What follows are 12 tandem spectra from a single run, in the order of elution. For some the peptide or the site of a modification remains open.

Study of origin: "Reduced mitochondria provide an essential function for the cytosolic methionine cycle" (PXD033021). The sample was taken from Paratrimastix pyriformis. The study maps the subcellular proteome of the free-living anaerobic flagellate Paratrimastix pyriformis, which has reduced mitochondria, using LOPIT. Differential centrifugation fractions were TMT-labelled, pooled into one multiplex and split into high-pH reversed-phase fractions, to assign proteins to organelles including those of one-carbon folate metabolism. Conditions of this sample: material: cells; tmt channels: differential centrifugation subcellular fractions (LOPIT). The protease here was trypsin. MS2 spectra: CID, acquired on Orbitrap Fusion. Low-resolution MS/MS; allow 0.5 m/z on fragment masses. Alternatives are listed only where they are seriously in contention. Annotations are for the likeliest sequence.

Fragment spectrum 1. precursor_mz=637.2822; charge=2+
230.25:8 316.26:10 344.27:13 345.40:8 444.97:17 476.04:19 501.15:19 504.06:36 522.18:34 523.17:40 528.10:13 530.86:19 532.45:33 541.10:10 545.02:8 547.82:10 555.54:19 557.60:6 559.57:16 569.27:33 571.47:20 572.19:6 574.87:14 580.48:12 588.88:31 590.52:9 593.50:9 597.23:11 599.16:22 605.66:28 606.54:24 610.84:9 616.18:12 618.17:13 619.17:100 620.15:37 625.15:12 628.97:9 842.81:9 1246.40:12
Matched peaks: nothing assigned
Shortlist: unassigned

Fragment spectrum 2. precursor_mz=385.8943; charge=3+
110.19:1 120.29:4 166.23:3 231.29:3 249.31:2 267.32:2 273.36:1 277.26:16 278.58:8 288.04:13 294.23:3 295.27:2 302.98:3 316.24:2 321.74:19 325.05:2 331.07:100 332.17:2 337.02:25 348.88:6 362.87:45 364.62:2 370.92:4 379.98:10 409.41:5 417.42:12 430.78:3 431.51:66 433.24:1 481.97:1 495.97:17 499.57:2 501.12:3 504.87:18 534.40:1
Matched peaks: nothing assigned
Shortlist: none found

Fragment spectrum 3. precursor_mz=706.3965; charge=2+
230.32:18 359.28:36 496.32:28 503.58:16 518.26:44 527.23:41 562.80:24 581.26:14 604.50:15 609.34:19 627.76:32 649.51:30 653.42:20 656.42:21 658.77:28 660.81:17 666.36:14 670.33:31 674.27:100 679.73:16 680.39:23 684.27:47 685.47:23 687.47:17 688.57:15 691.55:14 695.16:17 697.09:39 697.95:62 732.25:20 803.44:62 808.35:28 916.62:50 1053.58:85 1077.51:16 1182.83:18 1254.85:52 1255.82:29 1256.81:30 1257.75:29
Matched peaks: nothing assigned
Shortlist: unassigned

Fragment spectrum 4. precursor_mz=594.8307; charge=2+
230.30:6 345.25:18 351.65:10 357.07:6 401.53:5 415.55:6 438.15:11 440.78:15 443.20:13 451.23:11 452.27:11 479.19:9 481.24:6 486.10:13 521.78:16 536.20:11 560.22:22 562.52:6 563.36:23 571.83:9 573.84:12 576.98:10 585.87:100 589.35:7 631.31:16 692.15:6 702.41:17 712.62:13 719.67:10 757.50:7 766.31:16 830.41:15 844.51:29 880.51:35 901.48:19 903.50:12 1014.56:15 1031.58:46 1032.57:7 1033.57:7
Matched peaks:
| m/z | ion |
|---|---|
| 585.87 | precursor-H2O²⁺ |
| 844.51 | y8 |
| 560.22 | b3 |
| 901.48 | b7 |
| 345.25 | b1 |
| 702.41 | b5 |
| 631.31 | b4 |
| 1014.56 | b8 |
| 830.41 | b6 |
| 757.50 | y7 |
Shortlist: {"[TMT6plex]-DSQAAQALR": "99%"}

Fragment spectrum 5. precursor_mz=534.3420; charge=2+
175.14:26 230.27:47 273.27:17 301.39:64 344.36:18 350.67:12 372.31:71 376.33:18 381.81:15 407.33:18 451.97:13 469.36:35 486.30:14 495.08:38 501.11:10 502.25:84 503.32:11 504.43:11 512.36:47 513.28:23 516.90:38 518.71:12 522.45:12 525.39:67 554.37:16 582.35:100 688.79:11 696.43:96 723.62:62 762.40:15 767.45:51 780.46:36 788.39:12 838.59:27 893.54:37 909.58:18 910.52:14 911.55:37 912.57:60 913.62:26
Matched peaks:
| m/z | ion |
|---|---|
| 582.35 | b4 |
| 696.43 | y6 |
| 372.31 | b2 |
| 525.39 | precursor-H2O²⁺ |
| 767.45 | y7 |
| 893.54 | b7 |
| 780.46 | b6 |
| 469.36 | b3 |
| 175.14 | y1 |
| 344.36 | a2 |
| 273.27 | a1 |
| 554.37 | a4 |
| 762.40 | b6-H2O |
| 486.30 | y4 |
Shortlist: {"[TMT6plex]-AAPLPTLR": "90%"}

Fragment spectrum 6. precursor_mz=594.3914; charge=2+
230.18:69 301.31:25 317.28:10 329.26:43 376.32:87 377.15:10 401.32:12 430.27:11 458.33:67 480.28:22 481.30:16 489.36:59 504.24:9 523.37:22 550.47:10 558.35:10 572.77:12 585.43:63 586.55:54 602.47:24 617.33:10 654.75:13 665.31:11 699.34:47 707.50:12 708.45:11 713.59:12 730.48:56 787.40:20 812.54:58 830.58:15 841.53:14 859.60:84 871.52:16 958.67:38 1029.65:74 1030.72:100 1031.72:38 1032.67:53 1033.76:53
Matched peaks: nothing assigned
Shortlist: none found

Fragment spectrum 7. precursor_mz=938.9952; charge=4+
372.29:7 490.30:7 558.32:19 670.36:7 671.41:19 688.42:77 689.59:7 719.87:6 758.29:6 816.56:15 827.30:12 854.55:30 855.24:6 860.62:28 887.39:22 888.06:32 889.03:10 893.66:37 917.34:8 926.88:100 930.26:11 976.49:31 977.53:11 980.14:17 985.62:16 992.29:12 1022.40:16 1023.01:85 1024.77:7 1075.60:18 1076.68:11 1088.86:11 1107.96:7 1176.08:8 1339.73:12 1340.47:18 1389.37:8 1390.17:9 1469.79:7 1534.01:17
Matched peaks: nothing assigned
Shortlist: no reliable match

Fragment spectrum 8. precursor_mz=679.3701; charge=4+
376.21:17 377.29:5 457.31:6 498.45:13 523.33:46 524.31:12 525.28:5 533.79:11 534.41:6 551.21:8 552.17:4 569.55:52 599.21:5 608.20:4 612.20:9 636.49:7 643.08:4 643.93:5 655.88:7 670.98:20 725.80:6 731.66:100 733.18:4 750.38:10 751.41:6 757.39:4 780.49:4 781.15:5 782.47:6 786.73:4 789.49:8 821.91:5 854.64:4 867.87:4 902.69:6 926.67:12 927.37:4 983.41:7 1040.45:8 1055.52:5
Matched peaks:
| m/z | ion |
|---|---|
| 569.55 | b9²⁺ |
| 523.33 | y2 |
| 376.21 | y1 |
| 498.45 | b7²⁺ |
| 926.67 | b16²⁺ |
| 524.31 | y2 iso1 |
| 533.79 | b8²⁺ |
| 750.38 | y4 |
| 612.20 | y9²⁺ |
| 789.49 | y12²⁺ |
| 551.21 | a3 |
| 636.49 | y3 |
| 751.41 | y4 iso1 |
| 377.29 | y1 iso1 |
Shortlist: {"[TMT6plex]-DHPVGFIAAPEQTDSGLNLFK[TMT6plex]": "99%"}

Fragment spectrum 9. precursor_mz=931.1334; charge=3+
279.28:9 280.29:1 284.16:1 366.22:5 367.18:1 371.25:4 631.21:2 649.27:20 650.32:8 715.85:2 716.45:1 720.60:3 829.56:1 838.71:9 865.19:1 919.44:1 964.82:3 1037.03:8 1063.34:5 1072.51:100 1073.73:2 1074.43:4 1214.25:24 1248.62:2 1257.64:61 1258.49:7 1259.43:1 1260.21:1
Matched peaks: nothing assigned
Shortlist: unidentified

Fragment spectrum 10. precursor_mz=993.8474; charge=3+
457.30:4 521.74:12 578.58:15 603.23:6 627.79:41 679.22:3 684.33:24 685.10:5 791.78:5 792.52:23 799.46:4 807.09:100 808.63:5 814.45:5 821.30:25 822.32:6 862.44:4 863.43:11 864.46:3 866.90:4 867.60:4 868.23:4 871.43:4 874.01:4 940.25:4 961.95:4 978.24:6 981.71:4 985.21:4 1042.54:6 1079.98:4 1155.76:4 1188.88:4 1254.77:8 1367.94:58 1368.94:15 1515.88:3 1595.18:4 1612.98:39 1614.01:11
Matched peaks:
| m/z | ion |
|---|---|
| 807.09 | y15²⁺ |
| 1367.94 | b25²⁺ or b12 |
| 627.79 | b11²⁺ |
| 1612.98 | y15 |
| 821.30 | y7 |
| 684.33 | b12²⁺ |
| 578.58 | b10²⁺ |
| 521.74 | b9²⁺ |
| 863.43 | y16²⁺ |
| 1614.01 | y15 iso1 |
| 1254.77 | b11 |
| 822.32 | y7 iso1 |
| 1042.54 | b9 |
| 603.23 | b4 |
| 814.45 | b7 |
| 1079.98 | b20²⁺ |
| 1515.88 | y14 |
Shortlist: {"[TMT6plex]-AMGNPGGVEIVLPPGPC[Carbamidomethyl]VAIPADYEAR": "90%"}

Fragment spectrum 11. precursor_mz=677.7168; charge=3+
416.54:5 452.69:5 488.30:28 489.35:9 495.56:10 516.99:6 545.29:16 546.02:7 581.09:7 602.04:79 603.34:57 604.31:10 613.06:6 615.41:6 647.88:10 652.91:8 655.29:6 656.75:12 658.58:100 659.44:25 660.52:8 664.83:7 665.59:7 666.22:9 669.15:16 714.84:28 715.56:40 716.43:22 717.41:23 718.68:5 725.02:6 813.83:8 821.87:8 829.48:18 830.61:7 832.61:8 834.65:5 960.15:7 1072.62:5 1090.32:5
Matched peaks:
| m/z | ion |
|---|---|
| 658.58 | b11²⁺ |
| 602.04 | b10²⁺ |
| 603.34 | y5 |
| 488.30 | y4 |
| 714.84 | b12²⁺ |
| 716.43 | y6 |
| 829.48 | y7 |
| 545.29 | b9²⁺ |
| 604.31 | y5 iso1 |
| 489.35 | y4 iso1 |
| 832.61 | b6 |
| 830.61 | y7 iso1 |
| 516.99 | b8²⁺ |
Shortlist: {"[TMT6plex]-TFLGLAAEGLLLDPESR": "90%"}

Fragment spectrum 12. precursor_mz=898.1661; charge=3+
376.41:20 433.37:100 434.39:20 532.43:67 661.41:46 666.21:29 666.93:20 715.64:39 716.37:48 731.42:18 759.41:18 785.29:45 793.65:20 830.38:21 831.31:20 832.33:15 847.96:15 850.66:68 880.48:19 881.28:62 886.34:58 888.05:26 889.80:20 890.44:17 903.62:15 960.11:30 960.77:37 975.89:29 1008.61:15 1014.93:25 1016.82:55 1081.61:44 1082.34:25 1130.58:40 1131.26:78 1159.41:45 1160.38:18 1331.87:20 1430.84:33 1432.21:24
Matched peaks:
| m/z | ion |
|---|---|
| 433.37 | y2 |
| 850.66 | b14-H2O²⁺ |
| 532.43 | y3 |
| 1016.82 | b18²⁺ |
| 716.37 | b11²⁺ |
| 661.41 | y4 |
| 1159.41 | b21²⁺ |
| 1130.58 | b20²⁺ |
| 1430.84 | b11 |
| 960.11 | b17²⁺ |
| 376.41 | y1 |
| 434.39 | y2 iso1 |
| 1331.87 | b10 |
| 759.41 | b12²⁺ |
| 890.44 | b6 |
Shortlist: {"[TMT6plex]-LFEGDVVDNLVSSLSGGLEVGK[TMT6plex]": "99%"}